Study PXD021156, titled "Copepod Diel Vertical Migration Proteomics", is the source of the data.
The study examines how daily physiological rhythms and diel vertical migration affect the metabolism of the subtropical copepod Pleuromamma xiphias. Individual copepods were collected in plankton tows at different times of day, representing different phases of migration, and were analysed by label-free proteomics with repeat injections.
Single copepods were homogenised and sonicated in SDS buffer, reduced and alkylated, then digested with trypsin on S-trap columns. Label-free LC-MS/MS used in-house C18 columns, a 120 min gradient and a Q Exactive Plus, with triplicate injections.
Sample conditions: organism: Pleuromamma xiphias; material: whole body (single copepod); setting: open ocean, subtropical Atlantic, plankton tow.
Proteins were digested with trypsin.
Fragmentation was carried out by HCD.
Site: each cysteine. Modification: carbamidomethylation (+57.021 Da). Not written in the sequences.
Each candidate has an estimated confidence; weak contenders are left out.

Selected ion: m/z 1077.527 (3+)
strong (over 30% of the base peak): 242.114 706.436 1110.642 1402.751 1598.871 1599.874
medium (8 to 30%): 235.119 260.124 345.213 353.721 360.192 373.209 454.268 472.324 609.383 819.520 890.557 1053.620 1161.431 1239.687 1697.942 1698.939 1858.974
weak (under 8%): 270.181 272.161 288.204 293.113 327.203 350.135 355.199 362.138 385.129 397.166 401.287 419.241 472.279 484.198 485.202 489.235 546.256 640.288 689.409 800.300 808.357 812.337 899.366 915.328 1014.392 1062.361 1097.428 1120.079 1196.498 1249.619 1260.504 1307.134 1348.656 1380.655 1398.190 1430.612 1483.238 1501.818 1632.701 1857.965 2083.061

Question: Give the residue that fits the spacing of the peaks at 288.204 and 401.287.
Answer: For a gap of 113.083, the match is leucine or isoleucine (L/I), with residue mass 113.084.

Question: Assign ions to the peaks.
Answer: 235.119 internal-PH; 242.114 b3-H2O; 260.124 b3; 270.181 internal-GLV; 272.161 internal-TGL; 288.204 y2; 293.113 internal-YE; 345.213 a4; 350.135 internal-YEG; 353.721 y6++; 355.199 b4-H2O; 360.192 internal-PVY; 373.209 b4; 401.287 y3; 419.241 internal-ALPH; 454.268 b5-H2O; 472.279 b5; 472.324 y4; 489.235 internal-PVYE; 546.256 internal-PVYEG; 609.383 y5; 689.409 y6-NH3; 706.436 y6; 819.520 y7; 890.557 y8; 1053.620 y9; 1110.642 y10; 1239.687 y11; 1402.751 y12; 1501.818 y13; 1598.871 y14; 1599.874 y14 13C; 1632.701 b16; 1697.942 y15; 1698.939 y15 13C

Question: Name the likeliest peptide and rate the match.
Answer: TTGLVCDSGDGVSHM(ox)VPVYEGYALPHAILR [95%]

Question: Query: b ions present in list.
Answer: b3, b4, b5 and b16.

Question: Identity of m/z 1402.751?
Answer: m/z 1402.751 represents y12, namely the last 12 residues (YEGYALPHAILR), charge 1+.

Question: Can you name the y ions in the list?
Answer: y2, y3, y4, y5, y6, y7, y8, y9, y10, y11, y12, y13, y14 and y15.